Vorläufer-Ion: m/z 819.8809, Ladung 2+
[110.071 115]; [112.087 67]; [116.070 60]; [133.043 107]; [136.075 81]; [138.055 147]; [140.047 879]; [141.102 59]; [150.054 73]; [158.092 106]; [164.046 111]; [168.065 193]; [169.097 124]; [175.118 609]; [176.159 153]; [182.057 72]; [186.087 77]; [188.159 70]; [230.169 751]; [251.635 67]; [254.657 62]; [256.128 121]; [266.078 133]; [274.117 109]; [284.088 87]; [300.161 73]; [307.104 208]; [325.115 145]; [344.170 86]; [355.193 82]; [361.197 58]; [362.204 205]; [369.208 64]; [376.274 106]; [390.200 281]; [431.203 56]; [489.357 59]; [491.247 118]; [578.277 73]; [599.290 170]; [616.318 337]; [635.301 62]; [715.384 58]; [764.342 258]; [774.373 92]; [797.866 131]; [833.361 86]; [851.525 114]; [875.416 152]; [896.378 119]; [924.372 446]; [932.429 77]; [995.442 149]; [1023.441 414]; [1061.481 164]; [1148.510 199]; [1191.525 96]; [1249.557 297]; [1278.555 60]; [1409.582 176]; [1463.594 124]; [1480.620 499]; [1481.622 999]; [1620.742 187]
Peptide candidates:
* [+229.1629]-C[+57.0215]TSGEC[+57.0215]VPASWR	very high
Modified residues: a TMT 6/10/11-plex tag on the N-terminus, carbamidomethylation on C1 and carbamidomethylation on C6
Formula: C65[13C]4H108N19[15N]O22S2
Error: -1.3 ppm
Explained intensity: 50%
Neutral mass: 1637.747 Da
Order taken from the database: P8-A9
Matched peaks:
175.118,y_1
361.197,y_2
616.318,y_5
715.384,y_6
875.416,y_7
1061.481,y_9
1148.510,y_10
1249.557,y_11
390.200,b_1
491.247,b_2
578.277,b_3
635.301,b_4
764.342,b_5
924.372,b_6
1023.441,b_7
1191.525,b_9
1278.555,b_10
158.092,y_1-NH3
344.170,y_2-NH3
431.203,y_3-NH3
599.290,y_5-NH3
362.204,a_1
896.378,a_6
995.442,a_7
256.128,int(PAS)
355.193,int(VPAS)
112.087,immonium R-NH3
133.043,immonium C(cam)
230.169,whole tag

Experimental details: The material is from Nematostella vectensis. Conditions of this sample: material: decellularized mesoglea (extracellular matrix). The peptides result from digestion with trypsin. The instrument was Q Exactive.